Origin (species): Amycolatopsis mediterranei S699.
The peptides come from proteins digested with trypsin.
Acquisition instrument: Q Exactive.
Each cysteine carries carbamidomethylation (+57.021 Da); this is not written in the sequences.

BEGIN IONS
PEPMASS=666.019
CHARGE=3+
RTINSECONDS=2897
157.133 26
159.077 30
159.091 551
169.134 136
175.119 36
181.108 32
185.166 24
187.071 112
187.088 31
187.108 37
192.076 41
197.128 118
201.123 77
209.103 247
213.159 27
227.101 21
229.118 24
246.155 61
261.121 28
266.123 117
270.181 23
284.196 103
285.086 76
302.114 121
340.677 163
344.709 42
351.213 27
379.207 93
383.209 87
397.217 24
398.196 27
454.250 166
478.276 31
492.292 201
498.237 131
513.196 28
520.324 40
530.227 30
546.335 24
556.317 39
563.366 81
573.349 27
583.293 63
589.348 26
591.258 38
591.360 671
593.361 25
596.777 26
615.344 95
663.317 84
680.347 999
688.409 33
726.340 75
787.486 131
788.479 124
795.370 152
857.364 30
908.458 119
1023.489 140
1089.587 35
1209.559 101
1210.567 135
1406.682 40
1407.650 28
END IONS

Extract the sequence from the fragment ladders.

The precursor ion at m/z 666.019 carries charge 3+, so its neutral mass is 1995.035 Da.

Take water plus a proton (19.018) as the start and read the y series from the C-terminus:
y1 175.119: +156.101 = R
y2 246.155: +71.036 = A
y3 383.209: +137.054 = H
y4 454.250: +71.041 = A
y5 583.293: +129.043 = E
y6 680.347: +97.054 = P
y7 795.370: +115.023 = D
y8 908.458: +113.088 = L/I
y9 1023.489: +115.031 = D
y10 1209.559: +186.070 = W
Interval from the last y ion to the full peptide (MH+): 786.48 = an unresolved gap

With a proton (1.007) as the starting point, the b ladder from the N-terminus reads:
b2 209.103: +208.096 = a gap (could be A + H, in either order)
b3 266.123: +57.020 = G
b4 379.207: +113.084 = L/I
b5 492.292: +113.085 = L/I
b6 591.360: +99.068 = V
b7 688.409: +97.049 = P
b8 787.486: +99.077 = V

Partial sequence: [gap 208.096]GLLVPVWDLDPEAHAR. Each L may be isoleucine.

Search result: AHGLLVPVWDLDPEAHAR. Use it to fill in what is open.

Gap 208.096 -> AH (208.096)
Its calculated mass is 1995.033 Da, and the precursor gives 1995.035.

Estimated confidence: very strong, 99%
Ions assigned:
| m/z | ion |
|---|---|
| 159.091 | immonium W |
| 169.134 | VP-CO internal |
| 175.119 | y1 |
| 181.108 | a2 |
| 185.166 | LV-CO internal |
| 197.128 | VP internal |
| 201.123 | DL-CO internal |
| 209.103 | b2 |
| 213.159 | LV internal |
| 227.101 | PE internal |
| 229.118 | DL internal |
| 246.155 | y2 |
| 266.123 | b3 |
| 284.196 | GLL internal |
| 302.114 | WD internal |
| 340.677 | y6^2+ |
| 344.709 | b7^2+ |
| 351.213 | a4 |
| 379.207 | b4 |
| 383.209 | y3 |
| 398.196 | y7^2+ |
| 454.250 | y4 |
| 478.276 | b9-H2O^2+ |
| 492.292 | b5 |
| 498.237 | PVWD internal |
| 530.227 | WDLD internal |
| 563.366 | a6 |
| 573.349 | b6-H2O |
| 583.293 | y5 |
| 591.360 | b6 |
| 596.777 | y10-NH3^2+ |
| 663.317 | y6-NH3 |
| 680.347 | y6 |
| 688.409 | b7 |
| 726.340 | PVWDLD internal |
| 787.486 | b8 |
| 795.370 | y7 |
| 908.458 | y8 |
| 1023.489 | y9 |
| 1209.559 | y10 |
| 1210.567 | y10 M+1 |